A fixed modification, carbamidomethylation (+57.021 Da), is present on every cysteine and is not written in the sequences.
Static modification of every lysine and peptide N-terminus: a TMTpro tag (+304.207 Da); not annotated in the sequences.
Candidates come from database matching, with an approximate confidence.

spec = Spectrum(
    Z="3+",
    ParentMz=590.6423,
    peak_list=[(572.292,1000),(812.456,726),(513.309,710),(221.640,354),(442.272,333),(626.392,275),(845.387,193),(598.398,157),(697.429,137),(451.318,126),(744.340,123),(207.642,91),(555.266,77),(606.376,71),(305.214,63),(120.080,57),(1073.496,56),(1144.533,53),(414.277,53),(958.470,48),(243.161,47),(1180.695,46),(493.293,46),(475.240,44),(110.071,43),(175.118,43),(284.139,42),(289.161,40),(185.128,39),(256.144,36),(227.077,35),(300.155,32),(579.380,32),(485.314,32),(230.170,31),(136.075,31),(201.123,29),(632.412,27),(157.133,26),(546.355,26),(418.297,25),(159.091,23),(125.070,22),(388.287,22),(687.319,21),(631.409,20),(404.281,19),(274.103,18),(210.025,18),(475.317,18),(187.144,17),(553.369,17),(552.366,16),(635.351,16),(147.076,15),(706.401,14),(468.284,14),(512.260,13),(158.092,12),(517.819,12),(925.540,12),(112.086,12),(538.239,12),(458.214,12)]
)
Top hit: HALADLTGDPWGGR
Probability: 90%
Next best: none found
PTMs: only the fixed ones
Share of listed intensity explained: 83%
Cleavages seen: 12 of 13
Residues whose order the peaks leave open: none
Peak identities: 110.071 -> immonium H, 112.086 -> immonium R-NH3, 157.133 -> internal-AL-CO, 158.092 -> y1-NH3, 159.091 -> immonium W, 175.118 -> y1, 185.128 -> internal-AL, 221.640 -> b1²⁺, 256.144 -> internal-PW-CO, 274.103 -> internal-TGD, 284.139 -> internal-PW, 289.161 -> y3, 300.155 -> internal-LAD, 305.214 -> tag ion, 414.277 -> a1, 442.272 -> b1, 458.214 -> y4-NH3, 475.240 -> y4, 485.314 -> a2, 513.309 -> b2, 555.266 -> y5-NH3, 572.292 -> y5, 598.398 -> a3, 626.392 -> b3, 687.319 -> y6, 697.429 -> b4, 744.340 -> y7, 812.456 -> b5, 845.387 -> y8, 925.540 -> b6, 958.470 -> y9, 1073.496 -> y10, 1144.533 -> y11

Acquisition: Proteolytic enzyme: trypsin. Spectra were acquired on Orbitrap Exploris 480. The peak lists were processed by MaxQuant, which moves fragments of known charge to their 1+ m/z.